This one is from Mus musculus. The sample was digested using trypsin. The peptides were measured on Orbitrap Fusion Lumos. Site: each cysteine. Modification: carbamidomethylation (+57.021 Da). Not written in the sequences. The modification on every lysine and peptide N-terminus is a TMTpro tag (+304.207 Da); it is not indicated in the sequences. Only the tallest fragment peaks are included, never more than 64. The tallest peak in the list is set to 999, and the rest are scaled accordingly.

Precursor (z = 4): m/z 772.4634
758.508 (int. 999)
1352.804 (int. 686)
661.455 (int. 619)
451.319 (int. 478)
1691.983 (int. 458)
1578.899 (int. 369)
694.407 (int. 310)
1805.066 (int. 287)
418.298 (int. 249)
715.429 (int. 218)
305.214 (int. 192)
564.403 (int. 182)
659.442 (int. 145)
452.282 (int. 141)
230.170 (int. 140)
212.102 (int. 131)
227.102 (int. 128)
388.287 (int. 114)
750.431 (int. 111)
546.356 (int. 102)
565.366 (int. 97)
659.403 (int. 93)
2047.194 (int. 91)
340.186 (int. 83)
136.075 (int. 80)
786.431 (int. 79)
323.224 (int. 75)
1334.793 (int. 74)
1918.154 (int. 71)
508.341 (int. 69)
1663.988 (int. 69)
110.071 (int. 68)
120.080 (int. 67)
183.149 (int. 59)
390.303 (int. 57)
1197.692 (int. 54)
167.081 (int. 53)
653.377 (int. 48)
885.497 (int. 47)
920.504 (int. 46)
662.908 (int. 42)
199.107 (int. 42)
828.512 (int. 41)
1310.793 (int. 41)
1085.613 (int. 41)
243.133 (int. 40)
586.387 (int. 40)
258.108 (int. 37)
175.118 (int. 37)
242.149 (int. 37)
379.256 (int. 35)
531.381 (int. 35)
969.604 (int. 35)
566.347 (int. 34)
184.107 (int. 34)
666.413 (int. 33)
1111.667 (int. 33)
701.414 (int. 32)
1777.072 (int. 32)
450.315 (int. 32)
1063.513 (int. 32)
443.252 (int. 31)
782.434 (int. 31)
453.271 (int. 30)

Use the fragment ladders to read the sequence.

The precursor, m/z 772.4634 with charge state 4+, has neutral mass 3085.824 Da.

Start at 19.018 (water plus a proton) and follow the y series from the C-terminus:
y1 451.319: +432.301 = K(+304.21)
y2 564.403: +113.084 = L/I
y3 661.455: +97.052 = P
y4 758.508: +97.053 = P
y6 969.604: +211.096 = a gap that could be N + P
Beyond the last y ion, up to the whole peptide (MH+): 2117.23 = a stretch of undetermined residues

Series: b; read from: N-terminus; start: a proton (1.007):
b1 452.282: +451.275 = F with the terminal +304.21
b2 565.366: +113.084 = L/I
b3 694.407: +129.041 = E
b5 920.504: +226.097 = a gap that could be E + P
b6 1352.804: +432.300 = K(+304.21)
b8 1578.899: +226.095 = a gap that could be E + P
b9 1691.983: +113.084 = L/I
b10 1805.066: +113.083 = L/I
b11 1918.154: +113.088 = L/I
b12 2047.194: +129.040 = E

Given the precursor mass, the b ion at 2047.194 and the y ion at 969.604 break bonds that are 71.04 apart: A

These steps get as far as FLE[gap 226.097]K[gap 226.095]LLLEA[gap 211.096]PPLK, leaving the gaps open. Each L may be isoleucine.

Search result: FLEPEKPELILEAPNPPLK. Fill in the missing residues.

226.097: PE, 226.095 by calculation
226.095: PE, 226.095 by calculation
211.096: PN, 211.096 by calculation
Its calculated mass is 3085.825 Da, and the precursor gives 3085.824.

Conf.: 99%
What each peak is: y1 at 451.319; y2 at 564.403; y3 at 661.455; y4 at 758.508; y6 at 969.604; b1 at 452.282; b2 at 565.366; b3 at 694.407; b5 at 920.504; b6 at 1352.804; b8 at 1578.899; b9 at 1691.983; b10 at 1805.066; b11 at 1918.154; b12 at 2047.194; b6-18 at 1334.793; a3 at 666.413; a9 at 1663.988; a10 at 1777.072; int PN-28 at 184.107; int EP-28 at 199.107; int PN at 212.102; int EP at 227.102; int LE at 243.133; int LEP at 340.186; int PELI at 453.271; int PEK at 659.403; int PEKPE at 885.497; immonium F at 120.080; whole tag at 305.214
Likely interfering peptide: LPAELQELPGLTHQYWSAPSDK (4+, m/z 772.92): y2 at 566.347; b3 at 586.387; y3 at 653.377; b4 at 715.429; y4 at 750.431; b5 at 828.512; b7 at 1085.613